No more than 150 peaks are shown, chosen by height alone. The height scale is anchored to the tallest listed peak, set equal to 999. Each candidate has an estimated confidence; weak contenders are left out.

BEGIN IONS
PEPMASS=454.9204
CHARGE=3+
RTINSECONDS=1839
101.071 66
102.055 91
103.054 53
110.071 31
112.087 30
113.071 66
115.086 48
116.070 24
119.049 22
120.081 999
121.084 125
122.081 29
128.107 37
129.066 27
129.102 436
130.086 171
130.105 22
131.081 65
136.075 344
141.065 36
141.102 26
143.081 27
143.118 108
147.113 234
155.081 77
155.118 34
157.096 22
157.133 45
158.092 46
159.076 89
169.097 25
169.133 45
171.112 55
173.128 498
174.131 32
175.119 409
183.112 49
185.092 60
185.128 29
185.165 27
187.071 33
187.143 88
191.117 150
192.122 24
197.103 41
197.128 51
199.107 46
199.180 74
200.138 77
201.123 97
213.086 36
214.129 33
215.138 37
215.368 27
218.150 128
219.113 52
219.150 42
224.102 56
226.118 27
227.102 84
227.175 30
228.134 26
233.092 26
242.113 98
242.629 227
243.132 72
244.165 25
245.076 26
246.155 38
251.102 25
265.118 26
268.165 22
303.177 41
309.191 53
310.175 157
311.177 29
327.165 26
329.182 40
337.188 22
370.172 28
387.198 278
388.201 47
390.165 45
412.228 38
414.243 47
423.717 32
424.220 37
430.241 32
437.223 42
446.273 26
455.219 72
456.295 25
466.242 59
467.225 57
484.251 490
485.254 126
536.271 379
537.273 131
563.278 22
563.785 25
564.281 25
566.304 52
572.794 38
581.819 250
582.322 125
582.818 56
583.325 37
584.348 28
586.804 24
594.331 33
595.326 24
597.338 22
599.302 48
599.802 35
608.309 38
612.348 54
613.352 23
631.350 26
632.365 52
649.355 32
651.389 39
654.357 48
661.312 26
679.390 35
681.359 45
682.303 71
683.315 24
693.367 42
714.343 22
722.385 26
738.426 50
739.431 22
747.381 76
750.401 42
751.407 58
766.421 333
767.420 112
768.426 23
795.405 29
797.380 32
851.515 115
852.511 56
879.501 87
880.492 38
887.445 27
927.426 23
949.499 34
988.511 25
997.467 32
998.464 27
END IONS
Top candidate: TVGRPTPGLPPDR
Posterior probability: 0.99
Theoretical neutral mass: 1361.7415 Da; Precursor error: -1.6 ppm; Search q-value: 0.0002; Source protein: Small nuclear ribonucleoprotein Sm D3 (PANT1444_LOCUS21722, A0A7S0I635); Protein positions: 141-153; Order not fixed by the main ion series: G3-R4, P5-T6, P11-D12
Ions assigned:
173.128: a2
484.251: y4
175.119: y1
766.421: b8
387.198: y3
581.819: y11 2+
242.629: y4 2+
485.254: y4 isotope
582.322: y11 2+ isotope
767.420: b8 isotope
201.123: b2
879.501: b9
243.132: y4 2+ isotope
466.242: y4-H2O
751.407: y7
467.225: y4-NH3
582.818: y11 2+ 2nd isotope
612.348: b6
738.426: a8
183.112: b2-H2O
654.357: y6
388.201: y3 isotope
414.243: b4
158.092: y1-NH3
412.228: int. GRPT
583.325: y11 2+ 3rd isotope
949.499: y9
594.331: b6-H2O
174.131: a2 isotope
112.087: immonium R-NH3
584.348: a6
370.172: y3-NH3
631.350: y12 2+
768.426: b8 2nd isotope
613.352: b6 isotope
597.338: y5
739.431: a8 isotope
268.165: int. PGL

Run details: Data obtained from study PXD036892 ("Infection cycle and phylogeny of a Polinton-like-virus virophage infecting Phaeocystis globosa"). Sample conditions: method: Q Exactive HF. The peptides come from proteins digested with trypsin. Tandem mass spectra were obtained by HCD.